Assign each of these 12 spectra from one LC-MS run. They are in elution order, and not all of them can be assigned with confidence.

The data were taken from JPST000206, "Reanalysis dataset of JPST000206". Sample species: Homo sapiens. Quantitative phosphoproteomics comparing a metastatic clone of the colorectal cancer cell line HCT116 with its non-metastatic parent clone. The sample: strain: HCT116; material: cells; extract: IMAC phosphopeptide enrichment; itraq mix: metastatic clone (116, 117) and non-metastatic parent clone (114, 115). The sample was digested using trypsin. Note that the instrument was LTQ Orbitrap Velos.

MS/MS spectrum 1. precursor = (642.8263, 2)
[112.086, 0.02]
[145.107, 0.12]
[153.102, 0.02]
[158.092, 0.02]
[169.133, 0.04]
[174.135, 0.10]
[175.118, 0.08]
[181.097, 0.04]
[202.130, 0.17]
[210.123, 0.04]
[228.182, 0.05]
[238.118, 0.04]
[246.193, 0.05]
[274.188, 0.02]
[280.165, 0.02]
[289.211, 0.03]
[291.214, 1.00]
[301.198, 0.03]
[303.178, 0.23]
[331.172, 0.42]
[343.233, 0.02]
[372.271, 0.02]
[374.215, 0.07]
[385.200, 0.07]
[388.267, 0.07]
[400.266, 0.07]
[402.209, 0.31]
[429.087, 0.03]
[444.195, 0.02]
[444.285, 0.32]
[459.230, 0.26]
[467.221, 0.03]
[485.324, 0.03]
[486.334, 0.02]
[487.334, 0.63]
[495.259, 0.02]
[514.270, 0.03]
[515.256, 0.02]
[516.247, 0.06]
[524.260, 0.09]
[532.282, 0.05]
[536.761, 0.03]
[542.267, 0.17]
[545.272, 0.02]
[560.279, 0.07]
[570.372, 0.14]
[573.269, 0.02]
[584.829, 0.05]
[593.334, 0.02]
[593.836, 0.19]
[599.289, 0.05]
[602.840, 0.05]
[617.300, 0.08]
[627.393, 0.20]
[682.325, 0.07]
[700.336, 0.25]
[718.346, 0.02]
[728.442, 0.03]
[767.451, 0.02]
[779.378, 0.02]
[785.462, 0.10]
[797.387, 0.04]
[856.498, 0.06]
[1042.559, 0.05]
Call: (+144.10)-GEAGTGT(+79.97)PVK(+144.10)
ID confidence: 99%
Calculated mass: 1283.6366 Da
Identified fragments:
| m/z | ion |
|---|---|
| 174.135 | a1 |
| 202.130 | b1 |
| 274.188 | y1-17 |
| 291.214 | y1 |
| 303.178 | a2 |
| 331.172 | b2 |
| 372.271 | y2-18 |
| 374.215 | a3 |
| 402.209 | b3 |
| 459.230 | b4 |
| 487.334 | y3 |
| 532.282 | a5 |
| 542.267 | y9^2 |
| 560.279 | b5 |
| 570.372 | y4-98 |
| 593.836 | precursor-98^2 |
| 599.289 | b6-18 |
| 617.300 | b6 |
| 627.393 | y5-98 |
| 700.336 | b7-98 |
| 728.442 | y6-98 |
| 785.462 | y7-98 |
| 797.387 | b8-98 |
| 856.498 | y8-98 |

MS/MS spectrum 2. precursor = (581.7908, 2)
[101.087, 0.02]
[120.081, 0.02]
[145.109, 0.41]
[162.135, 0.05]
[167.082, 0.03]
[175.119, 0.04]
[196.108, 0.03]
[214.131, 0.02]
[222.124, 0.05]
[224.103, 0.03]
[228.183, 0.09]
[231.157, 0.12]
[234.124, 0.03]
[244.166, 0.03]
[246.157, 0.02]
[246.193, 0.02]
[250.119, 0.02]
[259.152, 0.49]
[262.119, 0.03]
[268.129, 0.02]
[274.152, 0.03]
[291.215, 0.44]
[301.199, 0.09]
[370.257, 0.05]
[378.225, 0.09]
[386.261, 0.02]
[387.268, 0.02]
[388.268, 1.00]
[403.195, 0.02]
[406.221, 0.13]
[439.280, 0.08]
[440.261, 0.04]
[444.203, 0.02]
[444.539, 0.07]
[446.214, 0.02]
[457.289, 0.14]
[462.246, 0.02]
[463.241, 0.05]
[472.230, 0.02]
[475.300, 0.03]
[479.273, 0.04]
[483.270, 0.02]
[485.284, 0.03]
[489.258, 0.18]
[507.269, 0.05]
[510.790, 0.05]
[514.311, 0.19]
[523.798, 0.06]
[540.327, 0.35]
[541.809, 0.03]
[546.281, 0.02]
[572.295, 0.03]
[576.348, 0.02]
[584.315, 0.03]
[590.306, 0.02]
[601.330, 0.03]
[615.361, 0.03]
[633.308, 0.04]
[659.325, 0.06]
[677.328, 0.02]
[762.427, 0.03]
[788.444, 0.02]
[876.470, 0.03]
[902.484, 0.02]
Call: (+144.10)-NFT(+79.97)TSPK(+144.10)
ID confidence: 65%
Other contenders: (+144.10)-NFTTS(+79.97)PK(+144.10) 15%; (+144.10)-NFTT(+79.97)SPK(+144.10) 15%
These differ only in where the modification sits.
Identified fragments (best match):
| m/z | ion |
|---|---|
| 120.081 | imm(F) |
| 145.109 | intact tag |
| 231.157 | a1 |
| 259.152 | b1 |
| 291.215 | y1 |
| 370.257 | y2-18 |
| 378.225 | a2 |
| 388.268 | y2 |
| 406.221 | b2 |
| 444.203 | y6-17^2 |
| 457.289 | y3-18 |
| 475.300 | y3 |
| 489.258 | b3-98 |
| 576.348 | y4 |
| 590.306 | b4-98 |

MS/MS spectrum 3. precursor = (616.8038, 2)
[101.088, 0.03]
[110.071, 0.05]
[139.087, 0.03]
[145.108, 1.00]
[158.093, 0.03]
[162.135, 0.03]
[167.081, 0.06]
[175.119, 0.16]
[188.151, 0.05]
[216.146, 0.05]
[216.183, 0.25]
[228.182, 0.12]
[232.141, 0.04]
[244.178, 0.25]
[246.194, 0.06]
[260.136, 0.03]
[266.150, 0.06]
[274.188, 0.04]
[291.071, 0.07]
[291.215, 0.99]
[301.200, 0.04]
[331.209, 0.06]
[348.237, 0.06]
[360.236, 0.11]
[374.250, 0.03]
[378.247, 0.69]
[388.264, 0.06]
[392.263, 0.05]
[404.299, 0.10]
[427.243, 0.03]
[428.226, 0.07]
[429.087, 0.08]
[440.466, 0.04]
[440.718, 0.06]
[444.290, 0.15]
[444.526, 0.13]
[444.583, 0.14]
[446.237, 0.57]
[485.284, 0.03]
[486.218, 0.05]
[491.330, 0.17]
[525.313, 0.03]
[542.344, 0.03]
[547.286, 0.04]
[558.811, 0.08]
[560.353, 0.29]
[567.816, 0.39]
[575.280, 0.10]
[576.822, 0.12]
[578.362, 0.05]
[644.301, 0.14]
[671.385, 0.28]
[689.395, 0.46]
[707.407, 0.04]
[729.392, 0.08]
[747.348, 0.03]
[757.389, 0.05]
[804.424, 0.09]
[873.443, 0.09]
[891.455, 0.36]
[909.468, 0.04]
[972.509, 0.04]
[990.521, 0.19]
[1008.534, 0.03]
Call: (+144.10)-VSDES(+79.97)LSK(+144.10)
ID confidence: 99%
Calculated mass: 1231.5941 Da
Identified fragments:
| m/z | ion |
|---|---|
| 145.108 | intact tag |
| 216.183 | a1 |
| 244.178 | b1 |
| 274.188 | y1-17 |
| 291.215 | y1 |
| 331.209 | b2 |
| 360.236 | y2-18 |
| 378.247 | y2 |
| 428.226 | b3-18 |
| 446.237 | b3 |
| 486.218 | y7-18^2 |
| 491.330 | y3 |
| 547.286 | a4 |
| 560.353 | y4-98 |
| 567.816 | precursor-98^2 |
| 575.280 | b4 |
| 644.301 | b5-98 |
| 689.395 | y5-98 |
| 757.389 | b6-98 |
| 804.424 | y6-98 |
| 891.455 | y7-98 |

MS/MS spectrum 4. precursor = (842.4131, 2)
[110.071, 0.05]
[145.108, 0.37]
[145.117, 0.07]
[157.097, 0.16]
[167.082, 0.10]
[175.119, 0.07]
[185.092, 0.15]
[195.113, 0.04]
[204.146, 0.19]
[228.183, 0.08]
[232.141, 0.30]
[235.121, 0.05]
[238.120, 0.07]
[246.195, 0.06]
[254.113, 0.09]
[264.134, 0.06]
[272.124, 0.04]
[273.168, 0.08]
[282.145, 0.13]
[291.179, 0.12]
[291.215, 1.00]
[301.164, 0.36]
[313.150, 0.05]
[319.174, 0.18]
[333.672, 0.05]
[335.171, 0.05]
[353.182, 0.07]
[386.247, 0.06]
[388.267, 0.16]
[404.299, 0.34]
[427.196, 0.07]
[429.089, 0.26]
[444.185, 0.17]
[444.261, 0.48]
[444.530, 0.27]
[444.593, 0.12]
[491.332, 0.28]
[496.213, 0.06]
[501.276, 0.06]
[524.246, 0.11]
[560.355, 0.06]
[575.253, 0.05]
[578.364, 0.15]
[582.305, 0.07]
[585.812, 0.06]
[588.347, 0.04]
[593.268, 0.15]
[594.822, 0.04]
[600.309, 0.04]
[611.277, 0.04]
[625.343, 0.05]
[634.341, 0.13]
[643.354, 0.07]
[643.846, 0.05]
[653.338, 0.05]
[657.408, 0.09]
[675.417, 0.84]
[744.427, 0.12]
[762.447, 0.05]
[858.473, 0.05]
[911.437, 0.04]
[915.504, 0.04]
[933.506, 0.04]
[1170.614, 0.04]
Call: (+144.10)-SSPPSAGNS(+79.97)PSSLK(+144.10)
ID confidence: 98%
Calculated mass: 1682.8120 Da
Identified fragments:
| m/z | ion |
|---|---|
| 157.097 | int SP-28 |
| 167.082 | int SP-18 |
| 185.092 | int SP |
| 195.113 | int PP |
| 204.146 | a1 |
| 232.141 | b1 |
| 254.113 | int PSS-18 |
| 264.134 | int SPP-18 |
| 272.124 | int PSS |
| 282.145 | int SPP |
| 291.179 | a2 |
| 291.215 | y1 |
| 301.164 | b2-18 |
| 313.150 | int PSAG |
| 319.174 | b2 |
| 353.182 | int PPSA |
| 404.299 | y2 |
| 427.196 | int PSAGN |
| 491.332 | y3 |
| 524.246 | int PPSAGN |
| 560.355 | y4-18 |
| 578.364 | y4 |
| 582.305 | b5-18 |
| 585.812 | y11-98^2 |
| 600.309 | b5 |
| 634.341 | y12-98^2 |
| 653.338 | b6-18 |
| 657.408 | y5-18 |
| 675.417 | y5 |
| 858.473 | y7-98 |
| 911.437 | b9-98 |
| 915.504 | y8-98 |

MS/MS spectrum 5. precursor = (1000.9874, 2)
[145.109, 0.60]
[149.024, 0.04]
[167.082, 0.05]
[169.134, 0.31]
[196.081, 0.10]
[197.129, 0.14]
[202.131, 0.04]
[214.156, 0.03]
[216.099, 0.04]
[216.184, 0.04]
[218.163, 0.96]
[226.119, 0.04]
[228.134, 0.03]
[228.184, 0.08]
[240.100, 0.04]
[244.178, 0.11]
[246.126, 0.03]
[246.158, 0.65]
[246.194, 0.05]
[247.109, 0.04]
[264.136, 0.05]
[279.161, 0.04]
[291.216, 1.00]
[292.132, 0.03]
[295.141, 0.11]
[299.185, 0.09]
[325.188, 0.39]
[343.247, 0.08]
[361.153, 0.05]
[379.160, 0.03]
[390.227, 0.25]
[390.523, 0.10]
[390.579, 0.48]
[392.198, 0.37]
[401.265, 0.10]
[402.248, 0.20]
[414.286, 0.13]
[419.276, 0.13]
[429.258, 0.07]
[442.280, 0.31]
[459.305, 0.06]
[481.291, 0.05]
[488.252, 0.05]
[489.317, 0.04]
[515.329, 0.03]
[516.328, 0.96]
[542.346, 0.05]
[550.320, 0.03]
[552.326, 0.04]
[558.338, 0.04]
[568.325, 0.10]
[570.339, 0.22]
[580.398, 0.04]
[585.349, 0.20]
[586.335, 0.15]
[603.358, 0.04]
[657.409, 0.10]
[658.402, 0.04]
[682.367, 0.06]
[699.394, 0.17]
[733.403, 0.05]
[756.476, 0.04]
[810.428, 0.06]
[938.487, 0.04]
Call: (+144.10)-TPVQYSQQQNS(+79.97)PQK(+144.10)
ID confidence: 95%
Other contenders: (+144.10)-TPVQYS(+79.97)QQQNSPQK(+144.10) 5%
These differ only in where the modification sits.
Calculated mass: 1999.9608 Da
Identified fragments (best match):
| m/z | ion |
|---|---|
| 145.109 | intact tag |
| 169.134 | int PV-28 |
| 197.129 | int PV |
| 216.099 | int SQ |
| 218.163 | a1 |
| 226.119 | int PQ |
| 228.134 | int VQ |
| 246.158 | b1 |
| 264.136 | int QY-28 |
| 291.216 | y1 |
| 292.132 | int QY |
| 325.188 | int PVQ |
| 361.153 | int QYS-18 |
| 379.160 | int QYS |
| 401.265 | y2-18 |
| 402.248 | y2-17 |
| 414.286 | a3 |
| 419.276 | y2 |
| 442.280 | b3 |
| 488.252 | int PVQY |
| 516.328 | y3 |
| 542.346 | a4 |
| 552.326 | b4-18 |
| 570.339 | b4 |
| 585.349 | y4-98 |
| 699.394 | y5-98 |
| 733.403 | b5 |

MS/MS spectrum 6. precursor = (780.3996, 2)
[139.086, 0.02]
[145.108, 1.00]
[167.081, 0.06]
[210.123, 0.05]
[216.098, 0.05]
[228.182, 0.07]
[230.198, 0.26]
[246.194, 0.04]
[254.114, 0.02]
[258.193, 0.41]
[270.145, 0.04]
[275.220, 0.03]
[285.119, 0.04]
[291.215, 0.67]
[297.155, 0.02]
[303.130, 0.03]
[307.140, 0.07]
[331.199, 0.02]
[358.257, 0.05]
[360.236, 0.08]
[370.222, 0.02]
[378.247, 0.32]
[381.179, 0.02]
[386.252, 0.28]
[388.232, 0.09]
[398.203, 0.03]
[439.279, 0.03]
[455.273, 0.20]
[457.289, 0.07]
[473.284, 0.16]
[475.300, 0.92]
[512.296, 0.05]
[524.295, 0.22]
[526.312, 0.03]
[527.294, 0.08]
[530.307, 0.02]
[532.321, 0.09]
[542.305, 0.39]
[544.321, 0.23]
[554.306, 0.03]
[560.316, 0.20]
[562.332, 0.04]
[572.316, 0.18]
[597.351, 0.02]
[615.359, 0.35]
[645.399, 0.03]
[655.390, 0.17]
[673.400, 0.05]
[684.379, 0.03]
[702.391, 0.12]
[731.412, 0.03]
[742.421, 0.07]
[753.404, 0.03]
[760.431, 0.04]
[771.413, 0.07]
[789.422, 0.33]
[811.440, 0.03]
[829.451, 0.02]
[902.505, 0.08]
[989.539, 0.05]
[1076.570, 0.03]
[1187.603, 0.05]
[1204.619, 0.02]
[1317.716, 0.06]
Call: (+144.10)-IQSSLSSAS(+79.97)PSK(+144.10)
ID confidence: 80%
Other contenders: (+144.10)-IQSSLSS(+79.97)ASPSK(+144.10) 20%
These differ only in where the modification sits.
Identified fragments (best match):
| m/z | ion |
|---|---|
| 145.108 | intact tag |
| 216.098 | int QS |
| 230.198 | a1 |
| 258.193 | b1 |
| 285.119 | int QSS-18 |
| 291.215 | y1 |
| 303.130 | int QSS |
| 358.257 | a2 |
| 360.236 | y2-18 |
| 378.247 | y2 |
| 386.252 | b2 |
| 455.273 | b3-18 |
| 457.289 | y3-18 |
| 473.284 | b3 |
| 475.300 | y3 |
| 532.321 | a4 |
| 542.305 | b4-18 |
| 544.321 | y4-98 |
| 560.316 | b4 |
| 615.359 | y5-98 |
| 655.390 | b5-18 |
| 673.400 | b5 |
| 702.391 | y6-98 |
| 731.412 | precursor-98^2 |
| 742.421 | b6-18 |
| 760.431 | b6 |
| 789.422 | y7-98 |
| 829.451 | b7-18 |
| 902.505 | y8-98 |
| 989.539 | y9-98 |
| 1076.570 | y10-98 |
| 1204.619 | y11-98 |

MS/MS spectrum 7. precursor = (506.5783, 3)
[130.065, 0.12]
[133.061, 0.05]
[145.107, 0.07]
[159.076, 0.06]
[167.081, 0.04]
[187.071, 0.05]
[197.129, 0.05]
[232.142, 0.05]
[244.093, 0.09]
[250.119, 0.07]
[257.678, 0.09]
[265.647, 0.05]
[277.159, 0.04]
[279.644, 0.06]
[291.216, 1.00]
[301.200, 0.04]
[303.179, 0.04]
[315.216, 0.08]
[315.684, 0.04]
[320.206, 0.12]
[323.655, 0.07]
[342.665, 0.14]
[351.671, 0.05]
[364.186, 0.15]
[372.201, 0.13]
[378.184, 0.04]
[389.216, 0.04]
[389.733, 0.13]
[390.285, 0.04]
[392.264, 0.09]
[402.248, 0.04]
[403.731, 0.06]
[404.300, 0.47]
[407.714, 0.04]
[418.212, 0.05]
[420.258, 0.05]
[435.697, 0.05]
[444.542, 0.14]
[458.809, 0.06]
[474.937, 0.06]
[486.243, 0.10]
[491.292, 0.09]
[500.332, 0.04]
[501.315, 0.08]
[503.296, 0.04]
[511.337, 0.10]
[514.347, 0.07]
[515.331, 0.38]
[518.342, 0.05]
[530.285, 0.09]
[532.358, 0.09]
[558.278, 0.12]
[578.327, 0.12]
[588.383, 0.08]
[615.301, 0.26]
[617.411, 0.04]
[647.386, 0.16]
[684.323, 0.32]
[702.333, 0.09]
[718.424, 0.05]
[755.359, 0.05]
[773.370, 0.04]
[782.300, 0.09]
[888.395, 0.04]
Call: (+144.10)-SAS(+79.97)WGSADQLK(+144.10)
ID confidence: 99%
Calculated mass: 1516.7167 Da
Identified fragments:
| m/z | ion |
|---|---|
| 159.076 | int SA |
| 187.071 | int AD |
| 232.142 | b1 |
| 244.093 | int DQ |
| 291.216 | y1 |
| 303.179 | b2 |
| 315.684 | y4-17^2 |
| 372.201 | b3-98 |
| 404.300 | y2 |
| 514.347 | y3-18 |
| 515.331 | y3-17 |
| 532.358 | y3 |
| 558.278 | b4-98 |
| 615.301 | b5-98 |
| 647.386 | y4 |
| 702.333 | b6-98 |
| 718.424 | y5 |
| 773.370 | b7-98 |
| 782.300 | b6-18 |
| 888.395 | b8-98 |

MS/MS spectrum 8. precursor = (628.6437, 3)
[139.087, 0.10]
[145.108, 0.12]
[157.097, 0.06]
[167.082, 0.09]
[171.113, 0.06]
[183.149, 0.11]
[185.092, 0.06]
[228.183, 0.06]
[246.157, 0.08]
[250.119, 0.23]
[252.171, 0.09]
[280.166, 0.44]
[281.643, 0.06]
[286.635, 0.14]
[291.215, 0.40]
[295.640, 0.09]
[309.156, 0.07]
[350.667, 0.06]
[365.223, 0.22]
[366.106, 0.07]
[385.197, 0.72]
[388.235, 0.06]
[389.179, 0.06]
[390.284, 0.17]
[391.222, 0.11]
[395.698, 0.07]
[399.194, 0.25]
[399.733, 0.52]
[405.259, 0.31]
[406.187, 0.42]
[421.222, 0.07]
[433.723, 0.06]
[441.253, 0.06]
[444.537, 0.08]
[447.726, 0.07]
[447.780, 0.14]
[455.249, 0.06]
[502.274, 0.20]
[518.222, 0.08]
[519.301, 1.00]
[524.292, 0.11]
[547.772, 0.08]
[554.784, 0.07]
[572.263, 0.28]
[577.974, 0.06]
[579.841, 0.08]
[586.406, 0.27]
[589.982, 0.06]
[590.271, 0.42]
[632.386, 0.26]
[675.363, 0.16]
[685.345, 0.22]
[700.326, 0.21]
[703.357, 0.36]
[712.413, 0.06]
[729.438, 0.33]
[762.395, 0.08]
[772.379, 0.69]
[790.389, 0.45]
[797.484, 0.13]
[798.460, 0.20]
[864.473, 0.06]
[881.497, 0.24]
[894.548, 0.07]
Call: (+144.10)-TC(+57.02)PSLSPTS(+79.97)PLNNK(+144.10)
ID confidence: 95%
Calculated mass: 1882.9104 Da
Identified fragments:
| m/z | ion |
|---|---|
| 145.108 | intact tag |
| 157.097 | int PS-28 |
| 167.082 | int PS-18 |
| 185.092 | int PS |
| 246.157 | b1 |
| 291.215 | y1 |
| 365.223 | y5^2 |
| 366.106 | int PTS(+79.97) |
| 388.235 | y2-17 |
| 399.733 | y6-98^2 |
| 405.259 | y2 |
| 406.187 | b2 |
| 502.274 | y3-17 |
| 519.301 | y3 |
| 547.772 | y8^2 |
| 572.263 | b4-18 |
| 590.271 | b4 |
| 632.386 | y4 |
| 675.363 | a5 |
| 685.345 | b5-18 |
| 703.357 | b5 |
| 712.413 | y5-17 |
| 729.438 | y5 |
| 762.395 | a6 |
| 772.379 | b6-18 |
| 790.389 | b6 |
| 798.460 | y6-98 |

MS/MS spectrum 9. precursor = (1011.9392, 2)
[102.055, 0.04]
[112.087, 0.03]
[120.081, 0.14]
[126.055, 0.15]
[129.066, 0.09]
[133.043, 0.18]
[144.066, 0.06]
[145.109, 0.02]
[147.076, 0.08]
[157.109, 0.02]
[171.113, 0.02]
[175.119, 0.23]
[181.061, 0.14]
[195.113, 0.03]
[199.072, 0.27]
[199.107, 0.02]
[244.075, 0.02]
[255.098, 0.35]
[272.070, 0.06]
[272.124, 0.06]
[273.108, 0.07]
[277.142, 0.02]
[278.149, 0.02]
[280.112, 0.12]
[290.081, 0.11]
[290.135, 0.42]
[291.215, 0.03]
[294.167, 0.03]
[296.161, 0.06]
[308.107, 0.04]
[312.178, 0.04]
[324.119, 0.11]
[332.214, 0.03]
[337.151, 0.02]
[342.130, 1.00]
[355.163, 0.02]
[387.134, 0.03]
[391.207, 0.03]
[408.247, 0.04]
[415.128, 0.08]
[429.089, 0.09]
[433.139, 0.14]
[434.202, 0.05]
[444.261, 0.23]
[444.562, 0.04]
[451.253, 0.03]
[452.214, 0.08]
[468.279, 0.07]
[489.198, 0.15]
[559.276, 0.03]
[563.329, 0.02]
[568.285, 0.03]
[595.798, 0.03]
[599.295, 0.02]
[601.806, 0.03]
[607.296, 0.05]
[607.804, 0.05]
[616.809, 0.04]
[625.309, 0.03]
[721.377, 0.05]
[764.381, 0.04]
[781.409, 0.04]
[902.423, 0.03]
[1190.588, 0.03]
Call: (+42.01)-TEC(+57.02)FLPPTSS(+79.97)PSEHRR
ID confidence: 75%
Other contenders: (+42.01)-TEC(+57.02)FLPPT(+79.97)SSPSEHRR 10%; (+42.01)-TEC(+57.02)FLPPTS(+79.97)SPSEHRR 10%
These differ only in where the modification sits.
Identified fragments (best match):
| m/z | ion |
|---|---|
| 102.055 | imm(E) |
| 112.087 | imm(R-17) |
| 120.081 | imm(F) |
| 133.043 | imm(C(cam)) |
| 144.066 | b1 |
| 157.109 | y1-18 |
| 175.119 | y1 |
| 255.098 | b2-18 |
| 273.108 | b2 |
| 278.149 | int PPT-18 |
| 296.161 | int PPT |
| 415.128 | b3-18 |
| 433.139 | b3 |
| 451.253 | y3-17 |
| 468.279 | y3 |
| 568.285 | y10-98^2 |
| 607.296 | int PSEHR |
| 616.809 | y11-98^2 |
| 764.381 | y6-17 |
| 781.409 | y6 |

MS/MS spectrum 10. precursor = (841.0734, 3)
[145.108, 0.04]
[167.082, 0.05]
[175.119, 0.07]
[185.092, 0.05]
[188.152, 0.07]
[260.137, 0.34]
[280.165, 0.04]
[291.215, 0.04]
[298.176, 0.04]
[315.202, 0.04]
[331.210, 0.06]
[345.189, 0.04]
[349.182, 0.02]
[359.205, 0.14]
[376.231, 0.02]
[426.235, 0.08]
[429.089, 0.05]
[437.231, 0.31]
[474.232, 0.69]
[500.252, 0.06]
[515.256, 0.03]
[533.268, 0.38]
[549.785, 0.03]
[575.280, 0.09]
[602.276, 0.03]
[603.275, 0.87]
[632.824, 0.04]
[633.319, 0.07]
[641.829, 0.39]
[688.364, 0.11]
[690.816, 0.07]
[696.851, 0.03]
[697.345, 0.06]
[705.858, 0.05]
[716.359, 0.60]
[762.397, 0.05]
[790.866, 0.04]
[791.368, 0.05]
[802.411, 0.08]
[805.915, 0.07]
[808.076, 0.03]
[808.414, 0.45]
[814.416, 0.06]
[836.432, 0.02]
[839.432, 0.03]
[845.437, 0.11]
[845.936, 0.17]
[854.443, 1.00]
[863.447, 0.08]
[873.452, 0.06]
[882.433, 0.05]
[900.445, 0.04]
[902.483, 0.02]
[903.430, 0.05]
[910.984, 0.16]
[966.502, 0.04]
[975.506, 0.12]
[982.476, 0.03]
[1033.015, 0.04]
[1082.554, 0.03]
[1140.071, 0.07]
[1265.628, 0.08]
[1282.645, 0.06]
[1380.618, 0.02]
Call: (+144.10)-DVDELPSLQPSVGS(+79.97)PSRPSSSR
ID confidence: 98%
Calculated mass: 2520.1979 Da
Identified fragments:
| m/z | ion |
|---|---|
| 145.108 | intact tag |
| 167.082 | int PS-18 |
| 175.119 | y1 |
| 185.092 | int PS |
| 260.137 | b1 |
| 280.165 | int LPS-18 |
| 298.176 | int LPS |
| 331.210 | a2 |
| 345.189 | y6^2 |
| 349.182 | y3 |
| 359.205 | b2 |
| 426.235 | int PSLQ |
| 437.231 | y8^2 |
| 474.232 | b3 |
| 500.252 | y10-98^2 |
| 515.256 | y5-18 |
| 533.268 | y5 |
| 549.785 | y11-98^2 |
| 575.280 | a4 |
| 603.275 | b4 |
| 641.829 | y13-98^2 |
| 688.364 | a5 |
| 690.816 | y13^2 |
| 705.858 | y14-98^2 |
| 716.359 | b5 |
| 762.397 | y15-98^2 |
| 805.915 | y16-98^2 |
| 808.414 | precursor-98^3 |
| 854.443 | y17-98^2 |
| 873.452 | y8 |
| 882.433 | b7-18 |
| 900.445 | b7 |
| 903.430 | y17^2 |
| 910.984 | y18-98^2 |
| 975.506 | y19-98^2 |
| 1033.015 | y20-98^2 |
| 1082.554 | y21-98^2 |
| 1282.645 | y13-98 |
| 1380.618 | y13 |

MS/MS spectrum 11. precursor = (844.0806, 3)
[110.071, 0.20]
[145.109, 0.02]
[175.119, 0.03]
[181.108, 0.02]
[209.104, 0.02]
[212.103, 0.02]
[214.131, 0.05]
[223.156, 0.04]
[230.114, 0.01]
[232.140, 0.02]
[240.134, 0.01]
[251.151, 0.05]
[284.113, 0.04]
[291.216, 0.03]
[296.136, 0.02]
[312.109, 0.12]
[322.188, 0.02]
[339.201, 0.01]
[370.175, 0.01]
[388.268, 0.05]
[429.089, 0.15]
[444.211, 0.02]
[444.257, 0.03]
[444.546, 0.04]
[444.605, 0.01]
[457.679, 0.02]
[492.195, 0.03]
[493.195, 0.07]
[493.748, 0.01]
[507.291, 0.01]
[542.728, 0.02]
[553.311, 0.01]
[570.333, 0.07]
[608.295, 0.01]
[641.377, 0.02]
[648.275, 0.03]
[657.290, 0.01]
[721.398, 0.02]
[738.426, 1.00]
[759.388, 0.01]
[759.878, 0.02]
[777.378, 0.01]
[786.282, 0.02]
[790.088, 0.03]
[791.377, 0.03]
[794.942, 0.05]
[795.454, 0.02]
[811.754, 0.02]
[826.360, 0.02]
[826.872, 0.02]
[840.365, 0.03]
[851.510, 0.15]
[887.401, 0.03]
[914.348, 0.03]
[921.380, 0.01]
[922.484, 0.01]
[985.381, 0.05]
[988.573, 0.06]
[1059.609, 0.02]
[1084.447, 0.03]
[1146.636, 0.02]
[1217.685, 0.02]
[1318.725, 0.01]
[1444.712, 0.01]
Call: (+144.10)-S(+79.97)PTM(+15.99)EQAVQTASAHLPAPAAVGR
ID confidence: 99%
Calculated mass: 2529.2169 Da
Identified fragments:
| m/z | ion |
|---|---|
| 110.071 | imm(H) |
| 145.109 | intact tag |
| 175.119 | y1 |
| 181.108 | int AH-28 |
| 209.104 | int AH |
| 212.103 | int QT-18 |
| 214.131 | y2-18 |
| 223.156 | int HL-28 |
| 230.114 | int QT |
| 232.140 | y2 |
| 240.134 | int APA |
| 251.151 | int HL |
| 284.113 | a1 |
| 296.136 | int SAH |
| 312.109 | b1 |
| 322.188 | int AHL |
| 339.201 | int PAAV |
| 492.195 | b3-18 |
| 507.291 | int PAPAAV |
| 553.311 | y6-17 |
| 570.333 | y6 |
| 641.377 | y7 |
| 721.398 | y8-17 |
| 738.426 | y8 |
| 786.282 | b5 |
| 791.377 | b14-98^2 |
| 840.365 | b14^2 |
| 851.510 | y9 |
| 887.401 | b7-98 |
| 914.348 | b6 |
| 921.380 | b7-64 |
| 985.381 | b7 |
| 988.573 | y10 |
| 1059.609 | y11 |
| 1084.447 | b8 |
| 1146.636 | y12 |
| 1217.685 | y13 |
| 1318.725 | y14 |

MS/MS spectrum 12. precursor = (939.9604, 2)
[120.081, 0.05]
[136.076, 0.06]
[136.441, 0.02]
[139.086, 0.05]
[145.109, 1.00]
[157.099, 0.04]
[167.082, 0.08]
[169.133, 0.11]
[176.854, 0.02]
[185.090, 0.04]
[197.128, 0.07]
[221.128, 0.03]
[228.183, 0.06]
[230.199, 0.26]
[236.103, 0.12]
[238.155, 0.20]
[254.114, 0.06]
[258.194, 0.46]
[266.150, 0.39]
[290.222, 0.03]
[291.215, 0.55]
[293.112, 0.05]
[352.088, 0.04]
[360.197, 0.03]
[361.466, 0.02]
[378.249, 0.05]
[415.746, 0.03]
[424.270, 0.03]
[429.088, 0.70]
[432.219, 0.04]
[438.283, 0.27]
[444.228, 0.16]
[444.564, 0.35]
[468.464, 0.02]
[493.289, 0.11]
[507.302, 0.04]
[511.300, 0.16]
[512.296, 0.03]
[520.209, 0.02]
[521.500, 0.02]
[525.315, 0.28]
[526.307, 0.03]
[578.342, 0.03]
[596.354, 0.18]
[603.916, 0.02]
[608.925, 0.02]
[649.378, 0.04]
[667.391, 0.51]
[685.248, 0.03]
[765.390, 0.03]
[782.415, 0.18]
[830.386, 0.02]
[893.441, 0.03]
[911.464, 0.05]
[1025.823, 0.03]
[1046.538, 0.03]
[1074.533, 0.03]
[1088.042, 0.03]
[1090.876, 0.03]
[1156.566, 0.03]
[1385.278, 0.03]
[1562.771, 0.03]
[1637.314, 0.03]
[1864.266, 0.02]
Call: (+144.10)-LPSS(+79.97)PVYEDAASFK(+144.10)
ID confidence: 75%
Other contenders: (+144.10)-LPS(+79.97)SPVYEDAASFK(+144.10) 25%
These differ only in where the modification sits.
Identified fragments (best match):
| m/z | ion |
|---|---|
| 120.081 | imm(F) |
| 136.076 | imm(Y) |
| 145.109 | intact tag |
| 157.099 | int PS-28 |
| 167.082 | int PS-18 |
| 169.133 | int PV-28 |
| 185.090 | int PS |
| 197.128 | int PV |
| 230.199 | a1 |
| 258.194 | b1 |
| 291.215 | y1 |
| 293.112 | int YE |
| 352.088 | int PSS(+79.97) |
| 424.270 | b3-18 |
| 438.283 | y2 |
| 507.302 | y3-18 |
| 511.300 | b4-98 |
| 525.315 | y3 |
| 578.342 | y4-18 |
| 596.354 | y4 |
| 649.378 | y5-18 |
| 667.391 | y5 |
| 765.390 | y6-17 |
| 782.415 | y6 |
| 893.441 | y7-18 |
| 911.464 | y7 |
| 1074.533 | y8 |
| 1156.566 | y9-17 |